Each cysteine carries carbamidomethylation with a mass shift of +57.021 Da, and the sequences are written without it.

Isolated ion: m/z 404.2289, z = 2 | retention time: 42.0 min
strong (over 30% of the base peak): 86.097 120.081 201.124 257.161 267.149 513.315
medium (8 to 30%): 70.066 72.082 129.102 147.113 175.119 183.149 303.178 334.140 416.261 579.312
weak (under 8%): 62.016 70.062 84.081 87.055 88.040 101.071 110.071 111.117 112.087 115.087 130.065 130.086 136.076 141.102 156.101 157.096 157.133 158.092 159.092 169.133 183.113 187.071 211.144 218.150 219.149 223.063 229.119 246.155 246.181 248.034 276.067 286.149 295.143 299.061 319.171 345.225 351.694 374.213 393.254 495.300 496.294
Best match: FFPIGAR
Estimated probability: 99%
Other possibilities: -
Formula: C40H58N10O8 | Theoretical neutral mass: 806.4439 Da | Error: -0.8 ppm | Bond coverage: 5 of 6 | Source protein: Molybdopterin oxidoreductase (FRAAL6836, Q0RAT1) | Residues: 67-73
Labelled peaks: immonium P (70.066); immonium L/I (86.097); immonium R-NH3 (112.087); immonium F (120.081); y1-NH3 (158.092); y1 (175.119); internal PI-CO (183.149); internal PI (211.144); y2 (246.155); y5^2 (257.161); a2 (267.149); y3-NH3 (286.149); b2 (295.143); y3 (303.178); y4 (416.261); y5 (513.315)

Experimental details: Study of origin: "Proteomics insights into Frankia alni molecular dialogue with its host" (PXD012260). Sample origin: Frankia alni ACN14a. Conditions of this sample: strain: ACN14a. The peptides come from proteins digested with trypsin. Instrument of acquisition: Q Exactive.